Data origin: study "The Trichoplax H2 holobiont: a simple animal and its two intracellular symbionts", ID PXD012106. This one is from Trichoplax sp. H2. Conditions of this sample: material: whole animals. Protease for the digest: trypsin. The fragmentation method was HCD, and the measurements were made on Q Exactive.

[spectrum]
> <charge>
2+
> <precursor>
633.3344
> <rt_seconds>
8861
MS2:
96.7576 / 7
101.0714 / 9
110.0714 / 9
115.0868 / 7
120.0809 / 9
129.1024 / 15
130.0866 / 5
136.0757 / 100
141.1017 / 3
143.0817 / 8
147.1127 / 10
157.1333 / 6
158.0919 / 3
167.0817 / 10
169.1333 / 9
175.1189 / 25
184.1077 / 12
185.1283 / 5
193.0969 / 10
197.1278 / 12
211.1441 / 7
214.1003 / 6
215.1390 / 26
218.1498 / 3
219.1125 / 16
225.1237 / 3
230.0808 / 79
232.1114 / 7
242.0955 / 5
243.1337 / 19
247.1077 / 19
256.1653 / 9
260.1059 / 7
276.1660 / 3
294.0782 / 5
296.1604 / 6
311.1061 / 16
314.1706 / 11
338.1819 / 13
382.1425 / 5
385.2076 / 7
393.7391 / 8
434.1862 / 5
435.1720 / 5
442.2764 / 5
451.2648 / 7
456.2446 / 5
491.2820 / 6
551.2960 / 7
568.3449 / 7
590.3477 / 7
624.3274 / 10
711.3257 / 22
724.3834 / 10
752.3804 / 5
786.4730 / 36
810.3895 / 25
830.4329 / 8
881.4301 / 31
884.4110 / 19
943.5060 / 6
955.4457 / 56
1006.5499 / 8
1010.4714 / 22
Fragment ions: 101.0714 is a1, 129.1024 is y1-H2O, 130.0866 is y1-NH3, 136.0757 is imm(Y), 147.1127 is y1, 218.1498 is y2, 232.1114 is a2, 242.0955 is b2-H2O, 260.1059 is b2, 393.7391 is y8++, 491.2820 is y5, 590.3477 is y6, 624.3274 is parent-H2O++, 786.4730 is y8, 1006.5499 is y10
Rank 1: QMGYPVVSVSAK
Posterior probability: 0.99
Not ruled out: none
Modifications: none | Precursor mass error: +4.5 ppm | Explained intensity: 27% | Backbone bonds with an ion: 6 of 11 | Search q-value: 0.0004 | Protein match: Aminopeptidase (TRIADDRAFT_22803, B3RRX5) | Protein positions: 463-474 | Order not fixed by the main ion series: Q1-M2, G3-Y4, P5-V6, S8-S10
Probably co-isolated: AAIEAVC(cam)FQTR, 2+, precursor 633.32. Ions: 143.0817 is b2, 175.1189 is y1, 256.1653 is b3, 276.1660 is y2, 385.2076 is b4, 456.2446 is b5, 551.2960 is y4, 711.3257 is y5, 810.3895 is y6, 881.4301 is y7, 1010.4714 is y8